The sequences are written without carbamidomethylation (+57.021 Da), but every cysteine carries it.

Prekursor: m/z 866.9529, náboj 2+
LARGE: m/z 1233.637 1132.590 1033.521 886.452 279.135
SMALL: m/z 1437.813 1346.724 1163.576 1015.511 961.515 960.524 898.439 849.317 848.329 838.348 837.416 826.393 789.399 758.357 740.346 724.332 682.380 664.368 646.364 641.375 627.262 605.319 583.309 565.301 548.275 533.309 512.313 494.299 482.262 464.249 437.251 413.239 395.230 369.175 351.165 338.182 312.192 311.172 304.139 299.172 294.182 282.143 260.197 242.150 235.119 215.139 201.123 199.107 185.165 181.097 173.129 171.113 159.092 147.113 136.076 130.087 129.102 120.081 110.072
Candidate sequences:
  STPTLTVFPPSSEELK, 99%
Mods: none
Intensity explained: 64%
Bonds covered: 9 of 15
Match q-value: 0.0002
Ions assigned:
m/z 886.452: y8
m/z 1033.521: y9
m/z 1233.637: y11
m/z 1132.590: y10
m/z 181.097: internal TP-H2O
m/z 294.182: internal PTL-H2O
m/z 199.107: internal TP
m/z 120.081: imm. F
m/z 789.399: y7
m/z 147.113: y1
m/z 260.197: y2
m/z 627.262: internal PPSSEE
m/z 413.239: internal TPTL
m/z 129.102: y1-H2O
m/z 312.192: internal PTL
m/z 171.113: internal TP-CO
m/z 1346.724: y12
m/z 173.129: internal TV-CO
m/z 369.175: b4-H2O
m/z 130.087: y1-NH3
m/z 201.123: internal TV
m/z 482.262: b5-H2O
m/z 282.143: internal PPS
m/z 605.319: y5
m/z 583.309: b6-H2O
m/z 215.139: internal TL
m/z 682.380: b7-H2O
m/z 1015.511: y9-H2O

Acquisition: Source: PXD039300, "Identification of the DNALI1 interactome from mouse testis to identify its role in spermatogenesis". Sample organism: Mus musculus. The sample: material: testis; genotype: wild type; treatment: anti-DNALI1 immunoprecipitation; extract: anti-DNALI1 immunoprecipitate; method: Orbitrap Fusion HCD DDA. Enzyme used for proteolysis: trypsin. The software merged each recognised isotope cluster into one peak at charge 1.